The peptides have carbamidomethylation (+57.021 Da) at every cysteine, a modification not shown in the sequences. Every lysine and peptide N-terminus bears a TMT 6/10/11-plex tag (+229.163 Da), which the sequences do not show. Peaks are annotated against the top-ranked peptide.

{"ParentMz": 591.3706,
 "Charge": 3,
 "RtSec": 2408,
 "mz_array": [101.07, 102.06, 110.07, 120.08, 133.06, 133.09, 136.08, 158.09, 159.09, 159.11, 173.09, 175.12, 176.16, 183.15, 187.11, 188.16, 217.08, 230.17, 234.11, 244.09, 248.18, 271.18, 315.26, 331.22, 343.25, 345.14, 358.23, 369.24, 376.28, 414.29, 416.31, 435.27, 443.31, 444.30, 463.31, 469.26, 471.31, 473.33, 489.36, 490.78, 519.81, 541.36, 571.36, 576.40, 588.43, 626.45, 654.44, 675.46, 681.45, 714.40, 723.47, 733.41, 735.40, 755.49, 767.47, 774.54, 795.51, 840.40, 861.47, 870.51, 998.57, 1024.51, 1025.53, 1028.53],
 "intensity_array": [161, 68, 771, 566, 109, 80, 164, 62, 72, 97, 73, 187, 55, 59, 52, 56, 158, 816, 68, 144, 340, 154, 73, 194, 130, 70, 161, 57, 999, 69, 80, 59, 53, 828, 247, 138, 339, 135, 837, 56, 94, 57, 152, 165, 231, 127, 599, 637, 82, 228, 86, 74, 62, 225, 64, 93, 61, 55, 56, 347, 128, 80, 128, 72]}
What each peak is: 376.28 = y1 +K | 489.36 = y2 +I | 588.43 = y3 +V | 675.46 = y4 +S | 774.54 = y5 +V | 331.22 = b1 +T | 444.30 = b2 +L | 541.36 = b3 +P | 654.44 = b4 +L | 755.49 = b5 +T | 870.51 = b6 +D | 998.57 = b7 +Q | 416.31 = a2 | 626.45 = a4 | 159.11 = int VS-CO | 187.11 = int VS | 217.08 = int TD | 244.09 = int DQ | 345.14 = int TDQ | 101.07 = imm. Q | 230.17 = whole tag
Best candidate: TLPLTDQVSVIK, 0.99
Molecular formula: C75[13C]8H144N16[15N]2O23
Theoretical neutral mass: 1771.0861 Da
Error: +2.2 ppm
Bond coverage: 11 of 11
Taxon: Homo sapiens
Order not fixed by the main ion series: none

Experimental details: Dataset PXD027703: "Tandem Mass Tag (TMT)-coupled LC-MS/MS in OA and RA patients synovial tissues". Sample: Homo sapiens. Conditions of this sample: run type: fraction series; material: synovial tissue; mixed groups: rheumatoid arthritis pools and osteoarthritis pools; extract: high pH reversed-phase peptide fraction. Cleaved with trypsin. Note that the data were acquired on Q Exactive with HCD fragmentation.